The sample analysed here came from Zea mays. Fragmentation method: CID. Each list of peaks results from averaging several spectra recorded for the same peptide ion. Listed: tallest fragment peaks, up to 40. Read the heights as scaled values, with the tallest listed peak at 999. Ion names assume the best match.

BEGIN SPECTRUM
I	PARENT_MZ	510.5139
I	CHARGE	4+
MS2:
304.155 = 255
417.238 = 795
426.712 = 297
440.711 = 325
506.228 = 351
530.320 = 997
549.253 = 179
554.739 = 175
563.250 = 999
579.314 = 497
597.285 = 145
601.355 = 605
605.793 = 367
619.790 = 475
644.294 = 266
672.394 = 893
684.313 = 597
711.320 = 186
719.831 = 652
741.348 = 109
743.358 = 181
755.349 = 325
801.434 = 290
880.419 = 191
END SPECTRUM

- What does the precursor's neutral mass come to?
  Applying (m/z − 1.00728) × 4 yields 2038.026 Da.

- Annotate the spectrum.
  304.155	y2
417.238	y3
440.711	b7 2+
506.228	b8 2+
530.320	y4
554.739	b9-NH3 2+
563.250	b9 2+
601.355	y5
619.790	b10 2+
644.294	b5
672.394	y6
684.313	b11 2+
711.320	b12-NH3 2+
719.831	b12 2+
743.358	b6
755.349	b13 2+
801.434	y7
880.419	b7

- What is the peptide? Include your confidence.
  KDREDVHMNIEAALIER [very strong, 99%]